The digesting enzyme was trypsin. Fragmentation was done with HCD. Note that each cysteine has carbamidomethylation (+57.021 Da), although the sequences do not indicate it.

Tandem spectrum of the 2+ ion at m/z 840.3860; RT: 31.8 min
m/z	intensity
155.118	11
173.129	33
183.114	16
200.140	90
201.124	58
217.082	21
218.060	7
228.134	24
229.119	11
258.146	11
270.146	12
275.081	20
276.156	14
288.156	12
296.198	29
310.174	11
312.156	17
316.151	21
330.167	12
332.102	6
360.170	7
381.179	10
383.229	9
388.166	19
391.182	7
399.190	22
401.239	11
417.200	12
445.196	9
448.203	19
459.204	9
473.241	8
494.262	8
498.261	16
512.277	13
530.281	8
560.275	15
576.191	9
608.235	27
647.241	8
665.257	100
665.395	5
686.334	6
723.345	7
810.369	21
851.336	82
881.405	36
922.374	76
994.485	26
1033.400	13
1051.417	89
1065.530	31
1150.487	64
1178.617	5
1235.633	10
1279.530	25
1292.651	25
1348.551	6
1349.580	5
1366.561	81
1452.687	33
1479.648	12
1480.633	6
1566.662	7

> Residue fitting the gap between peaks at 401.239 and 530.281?
With a residue mass of 129.043, glutamate (E) matches the gap of 129.042.

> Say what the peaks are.
m/z 173.13: a2
m/z 183.11: b2-H2O
m/z 201.12: b2
m/z 217.08: internal SE
m/z 218.06: internal GC
m/z 229.12: internal EV
m/z 258.15: y2-H2O
m/z 270.15: internal SIS-H2O
m/z 275.08: internal GCG
m/z 276.16: y2
m/z 288.16: internal SIS
m/z 296.20: b3-H2O
m/z 312.16: internal ISE-H2O
m/z 316.15: internal SEV
m/z 330.17: internal ISE
m/z 383.23: b4-H2O
m/z 391.18: y3
m/z 401.24: b4
m/z 417.20: internal SISE
m/z 445.20: internal SEVE
m/z 448.20: y4
m/z 512.28: b5-H2O
m/z 530.28: b5
m/z 608.24: y5
m/z 647.24: y6-H2O
m/z 665.26: y6
m/z 851.34: y7
m/z 922.37: y8
m/z 1033.40: y9-H2O
m/z 1051.42: y9
m/z 1150.49: y10
m/z 1279.53: y11
m/z 1348.55: y12-H2O
m/z 1366.56: y12
m/z 1479.65: y13
m/z 1566.66: y14

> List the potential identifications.
LSISEVEAWGCGDEK, 0.99